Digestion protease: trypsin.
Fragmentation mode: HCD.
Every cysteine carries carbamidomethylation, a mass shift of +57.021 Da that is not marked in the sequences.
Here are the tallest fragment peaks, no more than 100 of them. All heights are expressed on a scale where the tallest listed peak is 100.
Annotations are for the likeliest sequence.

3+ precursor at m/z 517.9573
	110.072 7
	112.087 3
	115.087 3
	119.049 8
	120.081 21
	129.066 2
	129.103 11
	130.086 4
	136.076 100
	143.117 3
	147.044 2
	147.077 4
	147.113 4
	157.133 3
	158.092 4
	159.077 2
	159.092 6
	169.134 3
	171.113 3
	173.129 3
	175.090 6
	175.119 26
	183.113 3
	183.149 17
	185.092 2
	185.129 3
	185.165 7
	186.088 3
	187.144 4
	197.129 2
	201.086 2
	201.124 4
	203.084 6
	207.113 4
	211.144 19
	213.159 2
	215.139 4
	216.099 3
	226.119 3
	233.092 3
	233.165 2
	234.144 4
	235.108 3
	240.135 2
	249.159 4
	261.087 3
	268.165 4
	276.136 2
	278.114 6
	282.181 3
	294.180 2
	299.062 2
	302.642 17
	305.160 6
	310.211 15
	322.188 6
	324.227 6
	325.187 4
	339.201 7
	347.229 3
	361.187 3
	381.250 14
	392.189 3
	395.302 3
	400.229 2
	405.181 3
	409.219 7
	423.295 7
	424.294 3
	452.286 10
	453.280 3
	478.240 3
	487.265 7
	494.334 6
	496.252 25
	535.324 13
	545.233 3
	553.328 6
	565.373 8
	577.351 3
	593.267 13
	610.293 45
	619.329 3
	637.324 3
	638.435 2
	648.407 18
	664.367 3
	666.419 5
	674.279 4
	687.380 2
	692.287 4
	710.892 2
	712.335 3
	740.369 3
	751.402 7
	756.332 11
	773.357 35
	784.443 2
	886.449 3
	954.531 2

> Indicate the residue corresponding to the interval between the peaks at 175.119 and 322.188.
Gap 147.069: phenylalanine (F), residue mass 147.068.

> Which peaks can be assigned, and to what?
112.087 -> R-NH3 immonium | 120.081 -> F immonium | 136.076 -> Y immonium | 143.117 -> int. VA-CO | 158.092 -> y1-NH3 | 171.113 -> int. VA | 175.119 -> y1 | 183.149 -> a2 | 185.165 -> int. IV-CO | 187.144 -> int. TI-CO | 197.129 -> int. TI-H2O | 207.113 -> int. SF-CO | 211.144 -> b2 | 213.159 -> int. IV | 215.139 -> int. TI | 235.108 -> int. SF | 278.114 -> int. YN | 305.160 -> y2-NH3 | 310.211 -> int. PIV | 322.188 -> y2 | 324.227 -> b3 | 381.250 -> int. PIVA | 392.189 -> y3-NH3 | 395.302 -> a4 | 409.219 -> y3 | 423.295 -> b4 | 452.286 -> int. PIVAA | 478.240 -> y4-H2O | 494.334 -> b5 | 496.252 -> y4 | 565.373 -> b6 | 593.267 -> y5-NH3 | 610.293 -> y5 | 648.407 -> b7-H2O | 666.419 -> b7 | 756.332 -> y6-NH3 | 773.357 -> y6 | 886.449 -> y7

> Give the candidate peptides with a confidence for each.
- LPIVAATIYNSSFR - confident, 99%